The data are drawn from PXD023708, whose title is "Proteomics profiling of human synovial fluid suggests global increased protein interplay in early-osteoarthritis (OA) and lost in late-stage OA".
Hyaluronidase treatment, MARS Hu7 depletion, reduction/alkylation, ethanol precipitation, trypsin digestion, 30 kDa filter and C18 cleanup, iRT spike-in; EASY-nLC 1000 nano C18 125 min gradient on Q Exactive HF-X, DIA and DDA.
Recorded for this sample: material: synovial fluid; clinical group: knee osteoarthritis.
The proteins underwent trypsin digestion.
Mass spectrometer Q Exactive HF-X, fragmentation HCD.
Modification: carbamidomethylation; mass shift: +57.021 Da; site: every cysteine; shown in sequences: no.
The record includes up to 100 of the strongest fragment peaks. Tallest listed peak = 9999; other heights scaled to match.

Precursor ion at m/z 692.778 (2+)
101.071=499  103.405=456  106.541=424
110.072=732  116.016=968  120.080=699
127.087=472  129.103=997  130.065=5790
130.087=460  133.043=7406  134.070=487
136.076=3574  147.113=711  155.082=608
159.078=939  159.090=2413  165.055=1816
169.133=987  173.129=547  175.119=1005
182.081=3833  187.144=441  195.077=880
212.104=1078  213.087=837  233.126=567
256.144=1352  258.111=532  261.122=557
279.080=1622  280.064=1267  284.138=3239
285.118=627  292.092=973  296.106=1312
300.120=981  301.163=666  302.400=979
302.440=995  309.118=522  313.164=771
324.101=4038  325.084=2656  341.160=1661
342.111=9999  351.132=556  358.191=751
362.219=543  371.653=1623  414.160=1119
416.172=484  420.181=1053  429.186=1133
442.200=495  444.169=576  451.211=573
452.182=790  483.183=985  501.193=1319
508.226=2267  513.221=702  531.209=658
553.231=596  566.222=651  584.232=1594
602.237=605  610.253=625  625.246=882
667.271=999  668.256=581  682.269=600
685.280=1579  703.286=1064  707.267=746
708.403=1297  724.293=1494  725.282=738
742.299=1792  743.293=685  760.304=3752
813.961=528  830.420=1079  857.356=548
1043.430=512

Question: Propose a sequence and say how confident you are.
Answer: NPDSSTTGPWCY, 0.98

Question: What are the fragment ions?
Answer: Imm-C(cam) 133.043, Imm-Y 136.076, Imm-W 159.090, y1 182.081, b2-NH3 195.077, b2 212.104, internal PDS 300.120, b3-H2O 309.118, y2-H2O 324.101, internal GPW 341.160, y2 342.111, b4 414.160, internal PWC 444.169, b5-H2O 483.183, b5 501.193, b6-H2O 584.232, b6 602.237, y4 625.246, y5 682.269, b7-H2O 685.280, b7 703.286, b8-H2O 742.299, b8-NH3 743.293, b8 760.304, b9 857.356, b10 1043.430

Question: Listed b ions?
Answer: b2, b4, b5, b6, b7, b8, b9 and b10.